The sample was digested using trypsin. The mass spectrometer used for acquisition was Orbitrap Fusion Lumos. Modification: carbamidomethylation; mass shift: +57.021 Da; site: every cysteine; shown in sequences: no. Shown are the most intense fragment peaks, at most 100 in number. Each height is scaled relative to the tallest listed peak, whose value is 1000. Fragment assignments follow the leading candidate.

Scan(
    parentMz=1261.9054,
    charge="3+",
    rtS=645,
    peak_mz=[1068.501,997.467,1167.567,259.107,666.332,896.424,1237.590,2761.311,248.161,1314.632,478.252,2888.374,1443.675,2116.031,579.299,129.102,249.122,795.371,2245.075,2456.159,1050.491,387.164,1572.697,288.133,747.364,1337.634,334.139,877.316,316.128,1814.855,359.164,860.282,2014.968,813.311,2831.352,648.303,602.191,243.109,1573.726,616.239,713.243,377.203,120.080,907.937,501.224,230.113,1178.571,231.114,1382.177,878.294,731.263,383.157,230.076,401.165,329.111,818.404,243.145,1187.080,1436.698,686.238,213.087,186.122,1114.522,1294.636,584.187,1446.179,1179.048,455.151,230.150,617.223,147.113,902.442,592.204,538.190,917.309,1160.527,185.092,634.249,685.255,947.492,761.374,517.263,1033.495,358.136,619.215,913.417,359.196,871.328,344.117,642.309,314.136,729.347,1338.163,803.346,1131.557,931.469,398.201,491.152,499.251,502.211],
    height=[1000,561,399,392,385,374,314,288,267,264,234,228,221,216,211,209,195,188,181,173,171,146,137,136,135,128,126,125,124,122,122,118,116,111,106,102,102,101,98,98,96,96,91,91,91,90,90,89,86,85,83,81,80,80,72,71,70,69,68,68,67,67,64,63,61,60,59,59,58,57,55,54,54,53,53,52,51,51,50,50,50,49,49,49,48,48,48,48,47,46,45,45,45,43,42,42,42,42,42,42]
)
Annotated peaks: y1 +K (147.113); y2 +T (248.161); y3 +E (377.203); y4 +T (478.252); y5 +T (579.299); y6 +S (666.332); y7 +E (795.371); y8 +T (896.424); y9 +T (997.467); y10 +A (1068.501); y11 +V (1167.567); y12 +F (1314.632); y13 +E (1443.675); y14 +E (1572.697); y17 +GGK (1814.855); y17++ (907.937); y19 +SL (2014.968); y20 +T (2116.031); y21 +E (2245.075); y22++ +Q (1187.080); y23++ +T (1237.590); y25++ +SI (1337.634); y26 +S (2761.311); b3 +EFG (334.139); b6 +AND (634.249); y1-H2O (129.102); y2-H2O (230.150); y3-H2O (359.196); y4-NH3++ (231.114); y10-H2O (1050.491); y21-NH3++ (1114.522); y22-NH3++ (1178.571); y23-H2O (2456.159); y28-NH3++ (1436.698); b2-H2O (259.107); b3-H2O (316.128); b4-H2O (387.164); b6-H2O (616.239); b6-NH3 (617.223); b7-NH3 (731.263); b8-H2O (877.316); b8-NH3 (878.294); a2 (249.122); int. GK (186.122); int. ND (230.076); int. TQ (230.113); int. GAN (243.109); int. GGK (243.145); int. NDN (344.117); int. GAND (358.136); int. NDNM[Oxidation] (491.152); Imm-F (120.080)
Proposed peptides:
1. EFGANDNM[Oxidation]GASSITQETSLGGKEEFVATTESTTETK: almost certain
Molecular formula: C156H247N41O66S; Calculated monoisotopic mass: 3782.6953 Da; Precursor mass error: -0.2 ppm; Matched intensity: 73%; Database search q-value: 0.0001; Observed mass: 3782.694 Da; Order not fixed by the main ion series: E1-G3, A4-D6, N7-A10, S12-I13, S18-L19, G20-K22